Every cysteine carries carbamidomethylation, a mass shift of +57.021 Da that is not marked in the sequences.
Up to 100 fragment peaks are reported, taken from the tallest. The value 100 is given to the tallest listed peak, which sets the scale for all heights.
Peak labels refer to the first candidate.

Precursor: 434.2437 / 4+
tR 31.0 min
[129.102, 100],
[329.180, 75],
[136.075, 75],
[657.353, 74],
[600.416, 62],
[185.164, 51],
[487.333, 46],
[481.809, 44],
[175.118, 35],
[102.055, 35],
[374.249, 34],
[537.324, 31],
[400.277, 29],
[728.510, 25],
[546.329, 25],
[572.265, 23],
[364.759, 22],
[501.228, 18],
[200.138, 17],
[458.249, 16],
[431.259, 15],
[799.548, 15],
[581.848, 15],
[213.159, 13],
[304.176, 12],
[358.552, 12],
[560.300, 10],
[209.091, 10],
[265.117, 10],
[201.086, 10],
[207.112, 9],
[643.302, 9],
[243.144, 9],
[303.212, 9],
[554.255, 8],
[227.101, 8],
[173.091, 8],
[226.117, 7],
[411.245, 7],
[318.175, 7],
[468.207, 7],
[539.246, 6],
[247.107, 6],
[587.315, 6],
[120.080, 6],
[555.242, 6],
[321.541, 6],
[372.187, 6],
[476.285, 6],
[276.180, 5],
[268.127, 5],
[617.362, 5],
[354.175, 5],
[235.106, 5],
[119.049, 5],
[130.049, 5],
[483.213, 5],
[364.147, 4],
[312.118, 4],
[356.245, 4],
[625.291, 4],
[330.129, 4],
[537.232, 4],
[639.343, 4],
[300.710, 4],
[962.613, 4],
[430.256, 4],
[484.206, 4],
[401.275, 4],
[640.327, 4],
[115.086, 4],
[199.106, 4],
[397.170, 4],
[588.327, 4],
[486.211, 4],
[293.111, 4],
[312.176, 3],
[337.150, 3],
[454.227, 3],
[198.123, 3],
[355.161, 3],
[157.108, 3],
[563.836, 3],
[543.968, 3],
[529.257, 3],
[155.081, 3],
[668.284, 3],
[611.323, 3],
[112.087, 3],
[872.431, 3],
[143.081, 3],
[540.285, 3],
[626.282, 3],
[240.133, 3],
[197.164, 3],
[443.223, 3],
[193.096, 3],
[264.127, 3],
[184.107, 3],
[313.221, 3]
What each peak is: [(175.118, "y1"), (303.212, "y2"), (374.249, "y3"), (487.333, "y4"), (600.416, "y5"), (300.710, "y5^2+"), (728.510, "y6"), (364.759, "y6^2+"), (799.548, "y7"), (400.277, "y7^2+"), (962.613, "y8"), (481.809, "y8^2+"), (321.541, "y8^3+"), (546.329, "y9^2+"), (581.848, "y10^2+"), (617.362, "y11^2+"), (243.144, "b2"), (372.187, "b3"), (501.228, "b4"), (572.265, "b5"), (643.302, "b6"), (468.207, "b8^2+"), (157.108, "y1-H2O"), (356.245, "y6-NH3^2+"), (537.324, "y9-H2O^2+"), (226.117, "b2-NH3"), (354.175, "b3-H2O"), (355.161, "b3-NH3"), (483.213, "b4-H2O"), (484.206, "b4-NH3"), (554.255, "b5-H2O"), (555.242, "b5-NH3"), (625.291, "b6-H2O"), (115.086, "internal AA-CO"), (143.081, "internal AA"), (173.091, "internal EA-CO"), (200.138, "internal AK"), (201.086, "internal EA"), (207.112, "internal YA-CO"), (235.106, "internal YA"), (265.117, "internal EY-CO"), (293.111, "internal EY"), (312.118, "internal EEA-H2O"), (313.221, "internal AKL"), (330.129, "internal EEA"), (364.147, "internal AEY"), (476.285, "internal YAKL"), (102.055, "immonium E"), (112.087, "immonium R-NH3"), (136.075, "immonium Y")]
Candidate peptides: {"NKEEAAEYAKLLAKR": "99%"}
Formula: C76H128N22O24
Monoisotopic mass: 1732.9472 Da
Intensity explained: 57%
Cleavages seen: 13 of 14
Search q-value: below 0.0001
Organism: Homo sapiens
Observed mass: 1732.946 Da
Order not fixed by the main ion series: N1-K2

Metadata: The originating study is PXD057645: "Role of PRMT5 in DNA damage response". Sampled organism(s): Homo sapiens. The protein sample was treated with trypsin for digestion. The mass spectrometer used was Orbitrap Exploris 240, with HCD as the fragmentation method.